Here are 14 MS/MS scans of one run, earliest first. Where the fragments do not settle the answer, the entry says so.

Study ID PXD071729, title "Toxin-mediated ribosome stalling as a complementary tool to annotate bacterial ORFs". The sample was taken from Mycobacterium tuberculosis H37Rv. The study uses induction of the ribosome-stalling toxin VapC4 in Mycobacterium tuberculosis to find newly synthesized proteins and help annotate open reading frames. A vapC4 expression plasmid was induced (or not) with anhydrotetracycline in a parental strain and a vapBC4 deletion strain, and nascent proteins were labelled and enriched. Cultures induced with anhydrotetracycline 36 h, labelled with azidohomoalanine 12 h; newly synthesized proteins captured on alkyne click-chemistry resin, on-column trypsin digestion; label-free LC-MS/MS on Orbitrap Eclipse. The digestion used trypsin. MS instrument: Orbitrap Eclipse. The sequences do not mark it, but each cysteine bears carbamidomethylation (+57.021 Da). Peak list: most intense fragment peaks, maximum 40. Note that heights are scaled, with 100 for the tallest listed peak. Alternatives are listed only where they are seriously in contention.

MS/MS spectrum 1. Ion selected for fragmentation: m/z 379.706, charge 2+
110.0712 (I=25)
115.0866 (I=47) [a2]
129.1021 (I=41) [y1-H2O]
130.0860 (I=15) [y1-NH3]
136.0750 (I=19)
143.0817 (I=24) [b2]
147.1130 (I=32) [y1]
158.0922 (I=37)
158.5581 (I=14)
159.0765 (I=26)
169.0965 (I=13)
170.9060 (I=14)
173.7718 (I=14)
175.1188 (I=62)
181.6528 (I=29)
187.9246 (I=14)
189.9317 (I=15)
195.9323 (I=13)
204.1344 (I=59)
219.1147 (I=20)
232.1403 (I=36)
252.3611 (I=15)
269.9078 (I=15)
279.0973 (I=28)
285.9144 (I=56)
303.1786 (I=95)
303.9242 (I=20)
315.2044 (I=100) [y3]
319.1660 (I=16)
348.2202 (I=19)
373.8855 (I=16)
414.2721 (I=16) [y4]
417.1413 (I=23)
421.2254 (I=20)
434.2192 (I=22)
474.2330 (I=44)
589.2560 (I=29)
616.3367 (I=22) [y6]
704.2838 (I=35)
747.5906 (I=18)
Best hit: AASDVPAK
Assignment confidence: 55%
Not ruled out: none close
Measured neutral mass: 757.397 Da
Likely co-fragmented peptide: RTTDDDMAGR/3 at m/z 379.84, with 175.1188 y1, 232.1403 y2, 303.1786 y3, 434.2192 y4, 474.2330 b4, 589.2560 b5, 704.2838 b6

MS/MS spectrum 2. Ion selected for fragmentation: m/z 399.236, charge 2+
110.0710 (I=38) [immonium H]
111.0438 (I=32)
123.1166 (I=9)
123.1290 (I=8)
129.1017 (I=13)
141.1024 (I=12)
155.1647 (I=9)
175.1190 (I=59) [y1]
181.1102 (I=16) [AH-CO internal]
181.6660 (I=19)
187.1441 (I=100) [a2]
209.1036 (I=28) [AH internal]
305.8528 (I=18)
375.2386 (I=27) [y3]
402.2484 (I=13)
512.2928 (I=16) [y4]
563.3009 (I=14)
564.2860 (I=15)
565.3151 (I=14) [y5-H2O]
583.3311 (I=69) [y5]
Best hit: TIAHTVR
Assignment confidence: 80%
Not ruled out: none close
Measured neutral mass: 796.457 Da

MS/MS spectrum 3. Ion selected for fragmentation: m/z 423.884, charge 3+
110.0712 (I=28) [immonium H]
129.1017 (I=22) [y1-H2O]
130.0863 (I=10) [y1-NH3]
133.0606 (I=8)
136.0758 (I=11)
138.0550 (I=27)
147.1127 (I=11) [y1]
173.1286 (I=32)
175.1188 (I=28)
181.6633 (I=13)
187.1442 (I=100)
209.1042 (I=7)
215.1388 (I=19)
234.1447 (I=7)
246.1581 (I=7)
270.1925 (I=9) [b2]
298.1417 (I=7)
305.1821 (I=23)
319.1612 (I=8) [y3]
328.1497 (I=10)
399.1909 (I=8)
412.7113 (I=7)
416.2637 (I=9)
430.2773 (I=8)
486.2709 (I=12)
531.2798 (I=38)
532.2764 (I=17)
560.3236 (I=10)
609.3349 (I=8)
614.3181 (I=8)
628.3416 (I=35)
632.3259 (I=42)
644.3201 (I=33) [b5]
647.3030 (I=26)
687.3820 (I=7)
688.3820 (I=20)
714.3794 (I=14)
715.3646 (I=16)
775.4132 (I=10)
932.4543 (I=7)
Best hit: RIVCDAHVGDK
Assignment confidence: 90%
Not ruled out: none close
Modified residues: only the fixed ones
Matched intensity: 17%
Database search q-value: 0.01
Taxon: Mycobacterium tuberculosis
Measured neutral mass: 1268.630 Da
Order not fixed by the main ion series: R1-I2, V3-D5, A6-V8, G9-D10

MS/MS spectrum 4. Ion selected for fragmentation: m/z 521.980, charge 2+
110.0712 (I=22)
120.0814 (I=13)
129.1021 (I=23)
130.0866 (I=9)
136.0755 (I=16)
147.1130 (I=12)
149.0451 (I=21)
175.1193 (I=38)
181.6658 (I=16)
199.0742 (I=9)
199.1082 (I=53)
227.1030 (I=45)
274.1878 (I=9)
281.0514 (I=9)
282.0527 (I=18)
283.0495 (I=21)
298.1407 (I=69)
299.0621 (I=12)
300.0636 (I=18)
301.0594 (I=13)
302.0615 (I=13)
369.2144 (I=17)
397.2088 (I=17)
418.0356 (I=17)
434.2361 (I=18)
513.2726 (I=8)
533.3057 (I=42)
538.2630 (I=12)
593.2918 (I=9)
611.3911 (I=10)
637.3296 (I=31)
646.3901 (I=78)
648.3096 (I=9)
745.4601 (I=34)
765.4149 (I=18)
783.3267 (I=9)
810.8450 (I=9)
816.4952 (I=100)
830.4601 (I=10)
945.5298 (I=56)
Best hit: not identified
Measured neutral mass: 1041.945 Da
Several fragments fit a peptide of similar m/z: PEAVIVSTAR/2 at m/z 521.80, with 175.1193 y1, 227.1030 b2, 298.1407 b3, 397.2088 b4, 434.2361 y4, 533.3057 y5, 646.3901 y6, 745.4601 y7, 816.4952 y8, 945.5298 y9

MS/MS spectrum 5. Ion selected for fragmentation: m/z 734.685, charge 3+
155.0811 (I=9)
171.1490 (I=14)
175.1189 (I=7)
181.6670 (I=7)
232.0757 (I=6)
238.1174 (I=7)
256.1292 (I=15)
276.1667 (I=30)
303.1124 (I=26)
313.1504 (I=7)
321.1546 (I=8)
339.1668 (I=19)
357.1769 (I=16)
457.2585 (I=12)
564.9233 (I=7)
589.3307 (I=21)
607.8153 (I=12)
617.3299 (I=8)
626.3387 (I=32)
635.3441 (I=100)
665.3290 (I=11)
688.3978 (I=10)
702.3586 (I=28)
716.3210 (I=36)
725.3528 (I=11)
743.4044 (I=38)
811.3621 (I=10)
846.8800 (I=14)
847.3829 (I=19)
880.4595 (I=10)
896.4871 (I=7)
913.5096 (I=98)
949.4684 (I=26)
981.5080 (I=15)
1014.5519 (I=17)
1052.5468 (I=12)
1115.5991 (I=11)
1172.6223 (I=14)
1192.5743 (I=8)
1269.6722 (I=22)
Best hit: unassigned
Measured neutral mass: 2201.033 Da
Several fragments fit a peptide of similar m/z: VVPGTTPQVGQGTVK/2 at m/z 734.41, with 589.3307 y6, 688.3978 y7, 913.5096 y9, 1014.5519 y10, 1115.5991 y11, 1172.6223 y12, 1269.6722 y13

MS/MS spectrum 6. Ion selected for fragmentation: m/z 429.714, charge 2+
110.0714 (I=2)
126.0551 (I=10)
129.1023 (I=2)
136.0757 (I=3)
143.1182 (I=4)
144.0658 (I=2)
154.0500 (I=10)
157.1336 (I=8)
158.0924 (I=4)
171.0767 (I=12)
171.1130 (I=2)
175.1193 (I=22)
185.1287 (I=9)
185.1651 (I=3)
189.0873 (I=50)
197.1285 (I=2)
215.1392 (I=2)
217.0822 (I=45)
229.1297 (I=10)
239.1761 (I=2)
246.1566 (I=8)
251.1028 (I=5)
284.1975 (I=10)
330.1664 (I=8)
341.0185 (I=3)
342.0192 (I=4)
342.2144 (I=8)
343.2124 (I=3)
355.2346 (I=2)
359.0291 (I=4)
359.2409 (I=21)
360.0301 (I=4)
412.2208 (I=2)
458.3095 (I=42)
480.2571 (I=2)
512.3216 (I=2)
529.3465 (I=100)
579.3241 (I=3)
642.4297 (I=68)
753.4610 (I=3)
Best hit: unknown
Measured neutral mass: 857.413 Da
Several fragments fit a peptide of similar m/z: SEIAVIAR/2 at m/z 429.76, with 175.1193 y1, 217.0822 b2, 246.1566 y2, 330.1664 b3, 359.2409 y3, 458.3095 y4, 529.3465 y5, 642.4297 y6

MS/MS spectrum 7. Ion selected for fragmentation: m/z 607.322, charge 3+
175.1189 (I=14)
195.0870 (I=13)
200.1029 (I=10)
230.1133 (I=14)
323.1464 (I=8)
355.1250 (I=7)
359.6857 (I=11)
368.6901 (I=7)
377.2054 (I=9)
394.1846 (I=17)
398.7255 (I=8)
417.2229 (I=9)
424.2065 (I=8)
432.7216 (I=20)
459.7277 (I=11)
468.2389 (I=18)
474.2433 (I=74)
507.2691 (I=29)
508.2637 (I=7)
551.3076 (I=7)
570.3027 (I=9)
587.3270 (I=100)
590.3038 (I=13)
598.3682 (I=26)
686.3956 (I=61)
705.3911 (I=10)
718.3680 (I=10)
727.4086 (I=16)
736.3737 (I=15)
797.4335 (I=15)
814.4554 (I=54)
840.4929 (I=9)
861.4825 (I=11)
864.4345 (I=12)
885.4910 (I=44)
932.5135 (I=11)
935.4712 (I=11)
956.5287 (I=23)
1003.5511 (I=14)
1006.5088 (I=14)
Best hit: not identified
Measured neutral mass: 1818.944 Da

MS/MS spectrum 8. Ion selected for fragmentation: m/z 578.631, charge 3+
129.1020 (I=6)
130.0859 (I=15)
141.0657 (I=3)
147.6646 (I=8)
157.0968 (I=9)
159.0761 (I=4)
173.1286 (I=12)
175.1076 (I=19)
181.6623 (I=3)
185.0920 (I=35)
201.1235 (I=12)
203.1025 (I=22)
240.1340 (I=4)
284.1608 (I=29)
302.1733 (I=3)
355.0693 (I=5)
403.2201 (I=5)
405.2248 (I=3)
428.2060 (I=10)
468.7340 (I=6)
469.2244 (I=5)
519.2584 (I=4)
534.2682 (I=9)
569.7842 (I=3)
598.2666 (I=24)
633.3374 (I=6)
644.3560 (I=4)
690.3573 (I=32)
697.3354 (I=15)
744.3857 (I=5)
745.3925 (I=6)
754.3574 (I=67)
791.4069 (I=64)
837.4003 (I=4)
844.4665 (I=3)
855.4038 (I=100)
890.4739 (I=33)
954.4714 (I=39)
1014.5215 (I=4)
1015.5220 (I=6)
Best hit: no peptide assigned
Measured neutral mass: 1732.871 Da

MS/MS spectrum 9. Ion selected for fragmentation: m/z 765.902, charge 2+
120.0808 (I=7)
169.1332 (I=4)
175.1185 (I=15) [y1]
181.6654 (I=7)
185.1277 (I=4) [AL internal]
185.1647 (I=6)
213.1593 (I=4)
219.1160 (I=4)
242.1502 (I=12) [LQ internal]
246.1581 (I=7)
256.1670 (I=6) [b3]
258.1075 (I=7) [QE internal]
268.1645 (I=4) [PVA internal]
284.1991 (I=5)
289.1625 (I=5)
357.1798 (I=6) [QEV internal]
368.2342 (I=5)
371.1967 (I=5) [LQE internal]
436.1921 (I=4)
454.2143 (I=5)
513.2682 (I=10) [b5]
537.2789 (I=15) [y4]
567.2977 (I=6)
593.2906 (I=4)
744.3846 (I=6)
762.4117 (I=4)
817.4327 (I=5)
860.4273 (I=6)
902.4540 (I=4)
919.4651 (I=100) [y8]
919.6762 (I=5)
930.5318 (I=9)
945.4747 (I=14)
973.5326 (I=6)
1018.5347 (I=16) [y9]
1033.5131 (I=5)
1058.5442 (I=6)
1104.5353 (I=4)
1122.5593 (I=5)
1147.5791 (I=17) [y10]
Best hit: AALQEVPVADYAQR
Assignment confidence: 90%
Not ruled out: none close
Modified residues: none
Matched intensity: 59%
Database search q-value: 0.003
Taxon: Mycobacterium tuberculosis
Measured neutral mass: 1529.789 Da
Order not fixed by the main ion series: A1-L3, P7-D10, Y11-Q13

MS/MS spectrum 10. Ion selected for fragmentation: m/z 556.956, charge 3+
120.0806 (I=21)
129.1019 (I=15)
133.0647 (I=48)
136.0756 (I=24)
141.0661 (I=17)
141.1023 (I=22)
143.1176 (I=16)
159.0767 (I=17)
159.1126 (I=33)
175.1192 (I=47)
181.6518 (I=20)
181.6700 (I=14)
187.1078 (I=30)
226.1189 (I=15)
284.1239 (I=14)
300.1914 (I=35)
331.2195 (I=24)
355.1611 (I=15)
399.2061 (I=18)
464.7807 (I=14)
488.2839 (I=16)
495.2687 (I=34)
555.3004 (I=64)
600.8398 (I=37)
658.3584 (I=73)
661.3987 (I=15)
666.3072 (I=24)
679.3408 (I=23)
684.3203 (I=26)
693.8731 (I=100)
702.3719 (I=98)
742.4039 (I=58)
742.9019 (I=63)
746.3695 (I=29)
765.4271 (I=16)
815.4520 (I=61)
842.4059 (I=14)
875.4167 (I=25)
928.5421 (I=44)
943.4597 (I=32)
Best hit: unknown
Measured neutral mass: 1667.846 Da
Several fragments fit a peptide of similar m/z: SVLLFGVSHR/2 at m/z 557.83, with 175.1192 y1, 187.1078 b2, 300.1914 b3, 555.3004 y5, 702.3719 y6, 815.4520 y7, 928.5421 y8

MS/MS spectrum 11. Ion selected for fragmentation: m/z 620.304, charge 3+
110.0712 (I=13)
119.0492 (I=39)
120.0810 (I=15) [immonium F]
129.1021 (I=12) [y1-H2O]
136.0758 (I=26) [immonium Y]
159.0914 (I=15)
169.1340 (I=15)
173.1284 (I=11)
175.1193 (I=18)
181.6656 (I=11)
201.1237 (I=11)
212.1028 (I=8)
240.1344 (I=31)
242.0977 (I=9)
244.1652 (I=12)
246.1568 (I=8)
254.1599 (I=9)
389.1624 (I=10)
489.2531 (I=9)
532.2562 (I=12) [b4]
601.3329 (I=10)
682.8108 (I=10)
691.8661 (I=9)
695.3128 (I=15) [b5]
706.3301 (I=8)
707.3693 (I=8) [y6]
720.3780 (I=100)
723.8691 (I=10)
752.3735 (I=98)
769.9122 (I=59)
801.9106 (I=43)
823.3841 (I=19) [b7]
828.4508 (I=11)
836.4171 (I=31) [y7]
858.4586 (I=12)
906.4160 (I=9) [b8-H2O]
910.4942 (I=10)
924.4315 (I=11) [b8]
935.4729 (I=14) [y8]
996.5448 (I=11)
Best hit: RM(+15.99)DLYGATVEDFAQVK
Assignment confidence: 90%
Not ruled out: none close
Modified residues: oxidation on M2
Matched intensity: 22%
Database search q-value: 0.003
Taxon: Mycobacterium tuberculosis
Measured neutral mass: 1857.890 Da
Order not fixed by the main ion series: R1-L4, G6-A7, D11-K16

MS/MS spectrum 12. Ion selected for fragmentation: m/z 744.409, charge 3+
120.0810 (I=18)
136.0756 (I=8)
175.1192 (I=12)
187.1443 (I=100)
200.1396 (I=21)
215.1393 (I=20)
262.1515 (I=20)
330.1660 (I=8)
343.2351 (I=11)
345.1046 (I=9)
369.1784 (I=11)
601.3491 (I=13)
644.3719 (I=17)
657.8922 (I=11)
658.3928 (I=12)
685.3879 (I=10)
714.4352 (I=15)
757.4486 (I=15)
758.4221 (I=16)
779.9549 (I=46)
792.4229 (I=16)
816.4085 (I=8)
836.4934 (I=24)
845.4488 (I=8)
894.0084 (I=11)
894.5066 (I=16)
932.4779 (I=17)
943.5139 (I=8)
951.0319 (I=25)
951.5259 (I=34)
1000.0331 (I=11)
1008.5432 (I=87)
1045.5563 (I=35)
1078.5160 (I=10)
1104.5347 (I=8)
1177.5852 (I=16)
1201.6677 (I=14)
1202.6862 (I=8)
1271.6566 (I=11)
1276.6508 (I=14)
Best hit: unassigned
Measured neutral mass: 2230.205 Da

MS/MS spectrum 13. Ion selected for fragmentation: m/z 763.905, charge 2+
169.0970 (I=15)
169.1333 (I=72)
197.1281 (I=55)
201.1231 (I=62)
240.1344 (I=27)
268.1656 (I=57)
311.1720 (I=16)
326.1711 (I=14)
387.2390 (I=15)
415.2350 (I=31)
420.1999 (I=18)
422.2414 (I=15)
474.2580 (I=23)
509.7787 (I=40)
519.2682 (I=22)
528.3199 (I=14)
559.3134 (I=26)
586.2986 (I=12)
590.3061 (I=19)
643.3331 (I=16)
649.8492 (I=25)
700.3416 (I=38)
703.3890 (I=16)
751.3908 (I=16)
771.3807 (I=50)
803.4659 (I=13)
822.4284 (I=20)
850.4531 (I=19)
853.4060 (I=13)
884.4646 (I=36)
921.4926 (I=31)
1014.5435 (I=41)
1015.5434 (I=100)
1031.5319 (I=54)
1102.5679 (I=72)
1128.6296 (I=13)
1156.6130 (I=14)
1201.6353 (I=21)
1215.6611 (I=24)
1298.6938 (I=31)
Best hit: unidentified
Measured neutral mass: 1525.795 Da

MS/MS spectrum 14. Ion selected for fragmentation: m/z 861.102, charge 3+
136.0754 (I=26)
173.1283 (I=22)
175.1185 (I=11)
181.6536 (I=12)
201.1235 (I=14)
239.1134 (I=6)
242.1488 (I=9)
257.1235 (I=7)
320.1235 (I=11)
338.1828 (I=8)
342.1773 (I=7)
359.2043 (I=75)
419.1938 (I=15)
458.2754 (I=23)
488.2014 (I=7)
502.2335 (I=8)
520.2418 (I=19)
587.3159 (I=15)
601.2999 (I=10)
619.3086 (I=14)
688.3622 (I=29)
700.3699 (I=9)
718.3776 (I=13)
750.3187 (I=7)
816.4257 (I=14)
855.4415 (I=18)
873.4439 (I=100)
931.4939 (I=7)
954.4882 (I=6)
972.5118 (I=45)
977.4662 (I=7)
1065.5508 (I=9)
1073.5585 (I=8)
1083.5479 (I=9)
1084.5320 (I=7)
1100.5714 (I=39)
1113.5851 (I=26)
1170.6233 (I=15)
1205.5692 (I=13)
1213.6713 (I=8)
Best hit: no peptide assigned
Measured neutral mass: 2580.284 Da